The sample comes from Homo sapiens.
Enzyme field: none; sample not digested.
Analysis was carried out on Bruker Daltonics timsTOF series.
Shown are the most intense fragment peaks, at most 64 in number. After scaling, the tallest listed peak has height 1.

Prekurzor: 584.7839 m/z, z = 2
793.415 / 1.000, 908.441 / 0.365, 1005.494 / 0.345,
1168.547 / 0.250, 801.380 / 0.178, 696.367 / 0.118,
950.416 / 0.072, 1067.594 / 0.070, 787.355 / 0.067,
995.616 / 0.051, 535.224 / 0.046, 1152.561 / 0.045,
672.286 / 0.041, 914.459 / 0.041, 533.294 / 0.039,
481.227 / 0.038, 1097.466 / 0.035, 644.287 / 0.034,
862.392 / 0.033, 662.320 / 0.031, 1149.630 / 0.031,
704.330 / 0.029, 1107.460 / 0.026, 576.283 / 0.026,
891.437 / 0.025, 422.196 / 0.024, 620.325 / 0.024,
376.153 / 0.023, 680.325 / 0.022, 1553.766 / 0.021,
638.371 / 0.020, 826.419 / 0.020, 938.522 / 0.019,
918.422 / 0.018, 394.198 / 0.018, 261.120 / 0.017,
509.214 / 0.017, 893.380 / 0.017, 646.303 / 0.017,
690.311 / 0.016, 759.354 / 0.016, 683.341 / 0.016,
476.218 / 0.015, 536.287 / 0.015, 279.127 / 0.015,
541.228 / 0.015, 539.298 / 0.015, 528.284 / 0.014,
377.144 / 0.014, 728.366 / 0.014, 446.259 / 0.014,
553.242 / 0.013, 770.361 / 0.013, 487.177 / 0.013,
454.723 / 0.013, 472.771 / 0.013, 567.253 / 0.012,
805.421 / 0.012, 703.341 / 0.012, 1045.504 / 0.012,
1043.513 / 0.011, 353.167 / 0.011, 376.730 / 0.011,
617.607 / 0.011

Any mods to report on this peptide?
No modification to report.

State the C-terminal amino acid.
L/I = leucine or isoleucine.

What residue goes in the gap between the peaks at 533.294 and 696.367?
The two peaks differ by 163.073; this matches tyrosine (Y), residue mass 163.063.

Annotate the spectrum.
446.259 (y4); 533.294 (y5 +S); 696.367 (y6 +Y); 793.415 (y7 +P); 908.441 (y8 +D); 454.723 (y8^2); 1005.494 (y9 +P); 261.120 (b2 +YP); 376.153 (b3 +D); 950.416 (b8); 891.437 (y8-NH3); 862.392 (b7-NH3); 576.283 (parent-NH3^2); 1168.547 (parent); 662.320 (internal-PYSRAS)

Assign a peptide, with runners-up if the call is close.
1) YPDPYSRASL [99%]

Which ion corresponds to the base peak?
m/z 793.415 corresponds to y7, i.e. the last 7 residues (PYSRASL), charge 1+.

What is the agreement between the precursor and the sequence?
From the calculated m/z, 584.7853, an error of -2.4 ppm follows.

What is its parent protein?
Epiplakin (EPPK1, P58107), residues 1327 to 1336.

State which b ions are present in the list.
b2, b3 and b8.